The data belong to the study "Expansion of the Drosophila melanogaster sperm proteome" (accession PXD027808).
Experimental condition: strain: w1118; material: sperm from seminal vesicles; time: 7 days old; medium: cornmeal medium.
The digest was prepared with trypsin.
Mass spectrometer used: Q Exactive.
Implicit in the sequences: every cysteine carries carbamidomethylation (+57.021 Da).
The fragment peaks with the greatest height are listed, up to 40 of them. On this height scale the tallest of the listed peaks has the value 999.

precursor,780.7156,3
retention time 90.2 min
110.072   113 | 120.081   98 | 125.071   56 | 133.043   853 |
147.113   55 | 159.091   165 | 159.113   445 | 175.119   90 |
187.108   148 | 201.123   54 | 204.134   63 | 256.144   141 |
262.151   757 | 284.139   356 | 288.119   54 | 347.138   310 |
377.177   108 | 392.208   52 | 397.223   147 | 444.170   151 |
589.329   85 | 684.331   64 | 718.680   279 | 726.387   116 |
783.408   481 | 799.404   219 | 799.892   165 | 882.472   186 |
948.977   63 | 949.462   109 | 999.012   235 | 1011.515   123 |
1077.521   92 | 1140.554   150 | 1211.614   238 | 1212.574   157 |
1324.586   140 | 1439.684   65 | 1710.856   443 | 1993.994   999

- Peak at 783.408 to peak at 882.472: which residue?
  With a residue mass of 99.068, valine (V) matches the gap of 99.064.

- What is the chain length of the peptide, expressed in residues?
  A total of 21 residues.

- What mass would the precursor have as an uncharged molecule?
  Multiplying (m/z − 1.00728) by 3 gives a neutral mass of 2339.125 Da.

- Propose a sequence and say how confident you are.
  1) SVCPWLSAEVAEEVGHIVDSR - 99%

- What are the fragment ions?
  y1	175.119
y2	262.151
y3	377.177
y5	589.329
y6	726.387
y7	783.408
y7^2+	392.208
y8	882.472
y9	1011.515
y10	1140.554
y11	1211.614
y15^2+	799.404
y16	1710.856
y17^2+	948.977
y18	1993.994
y19^2+	1077.521
y19^3+	718.680
b2	187.108
b3	347.138
a2	159.113
int(LS)	201.123
int(PW-CO)	256.144
int(PW)	284.139
int(SAE)	288.119
int(PWL)	397.223
int(CPW)	444.170
int(PWLSAE)	684.331
imm(H)	110.072
imm(C(cam))	133.043
imm(W)	159.091